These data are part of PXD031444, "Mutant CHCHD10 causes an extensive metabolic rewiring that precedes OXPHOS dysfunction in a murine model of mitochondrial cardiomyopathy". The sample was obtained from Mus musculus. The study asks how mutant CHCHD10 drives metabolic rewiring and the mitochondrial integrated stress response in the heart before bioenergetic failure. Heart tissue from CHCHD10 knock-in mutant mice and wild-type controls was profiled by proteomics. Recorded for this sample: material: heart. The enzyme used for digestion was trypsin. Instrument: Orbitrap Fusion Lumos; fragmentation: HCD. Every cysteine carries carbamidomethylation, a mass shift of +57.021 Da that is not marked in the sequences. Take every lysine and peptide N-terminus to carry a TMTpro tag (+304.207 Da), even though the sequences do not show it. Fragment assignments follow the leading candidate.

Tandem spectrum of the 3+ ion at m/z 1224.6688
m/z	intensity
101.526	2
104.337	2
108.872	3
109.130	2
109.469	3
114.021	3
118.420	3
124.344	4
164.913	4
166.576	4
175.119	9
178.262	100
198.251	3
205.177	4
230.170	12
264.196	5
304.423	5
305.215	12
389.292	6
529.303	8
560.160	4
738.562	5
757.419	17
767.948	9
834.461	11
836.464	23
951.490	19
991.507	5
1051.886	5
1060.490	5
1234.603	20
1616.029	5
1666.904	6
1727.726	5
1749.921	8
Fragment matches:
175.119 → y1
836.464 → y7
951.490 → y8
1234.603 → y11
1666.904 → y12
529.303 → b2
757.419 → b4
767.948 → b8(2+)
305.215 → cleaved tag
Match: SHIDKTLMLNEDKPADDYSAVLQR, 90%
Modifications: only the fixed ones; Chemical formula: C142[13C]21H266N36[15N]6O50S; Theoretical neutral mass: 3670.9810 Da; Mass error: +1.0 ppm; Intensity explained: 36%; Cleavages seen: 8 of 23; Protein match: Sarcalumenin (Srl, Q7TQ48); Residues: 35-58; Measured neutral mass: 3670.985 Da; Order not shown by the fragments: S1-H2, I3-D4, K5-M8, L9-D12, P14-D16, Y18-Q23